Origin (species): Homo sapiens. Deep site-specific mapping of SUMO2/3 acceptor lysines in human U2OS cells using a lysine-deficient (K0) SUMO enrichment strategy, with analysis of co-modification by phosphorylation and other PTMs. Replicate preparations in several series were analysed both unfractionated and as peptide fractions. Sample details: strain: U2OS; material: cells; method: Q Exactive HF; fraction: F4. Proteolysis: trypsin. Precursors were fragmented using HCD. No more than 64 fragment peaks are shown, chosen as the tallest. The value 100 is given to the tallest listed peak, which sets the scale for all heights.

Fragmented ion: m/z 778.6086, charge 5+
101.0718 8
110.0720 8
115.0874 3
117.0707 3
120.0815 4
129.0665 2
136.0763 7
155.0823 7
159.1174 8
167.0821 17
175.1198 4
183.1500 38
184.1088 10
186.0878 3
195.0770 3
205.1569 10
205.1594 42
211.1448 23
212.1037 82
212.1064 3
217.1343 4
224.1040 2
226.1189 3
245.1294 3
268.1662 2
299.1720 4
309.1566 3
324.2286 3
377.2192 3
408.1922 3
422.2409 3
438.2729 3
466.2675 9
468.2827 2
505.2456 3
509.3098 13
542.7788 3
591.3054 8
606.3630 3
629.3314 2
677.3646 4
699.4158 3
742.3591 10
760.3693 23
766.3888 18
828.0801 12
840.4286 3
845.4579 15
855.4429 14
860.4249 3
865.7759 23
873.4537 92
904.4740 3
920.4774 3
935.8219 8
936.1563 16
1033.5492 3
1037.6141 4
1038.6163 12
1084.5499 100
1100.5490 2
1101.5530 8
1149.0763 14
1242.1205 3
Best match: FPYPPGTLPNPLLGQPPHEHEMLRHPVFGTPYPR - fairly confident
Modifications: none
Source protein: Arginine-glutamic acid dipeptide repeats protein (RERE, Q9P2R6)
Taxon: Homo sapiens
Neutral mass: 3888.007 Da
Residues whose order the peaks leave open: F1-P2, P5-T7, P9-N10, P11-L12, G14-Q15, P17-H25, P26-P33
Annotated peaks:
101.0718 8 imm Q
110.0720 8 imm H
115.0874 3 n/a
117.0707 3 n/a
120.0815 4 imm F
129.0665 2 n/a
136.0763 7 imm Y
155.0823 7 int. PG
159.1174 8 n/a
167.0821 17 n/a
175.1198 4 y1
183.1500 38 int. LP-CO
184.1088 10 int. PN-CO
186.0878 3 int. GQ
195.0770 3 n/a
205.1569 10 n/a
205.1594 42 n/a
211.1448 23 int. LP
212.1037 82 int. PN
212.1064 3 n/a
217.1343 4 a2
224.1040 2 n/a
226.1189 3 int. QP
245.1294 3 b2
268.1662 2 n/a
299.1720 4 int. LGQ
309.1566 3 int. PNP
324.2286 3 int. PLL
377.2192 3 n/a
408.1922 3 b3
422.2409 3 int. LPNP
438.2729 3 int. NPLL
466.2675 9 int. PPGTL
468.2827 2 n/a
505.2456 3 b4
509.3098 13 int. PLLGQ
542.7788 3 n/a
591.3054 8 n/a
606.3630 3 int. PLLGQP
629.3314 2 n/a
677.3646 4 n/a
699.4158 3 n/a
742.3591 10 b7-H2O
760.3693 23 b7
766.3888 18 y19^3
828.0801 12 y21^3
840.4286 3 n/a
845.4579 15 a8
855.4429 14 b8-H2O
860.4249 3 n/a
865.7759 23 y22^3
873.4537 92 b8
904.4740 3 n/a
920.4774 3 n/a
935.8219 8 y24^3
936.1563 16 y24^3 M+1
1033.5492 3 y9
1037.6141 4 n/a
1038.6163 12 n/a
1084.5499 100 b10
1100.5490 2 y18^2
1101.5530 8 n/a
1149.0763 14 y19^2
1242.1205 3 n/a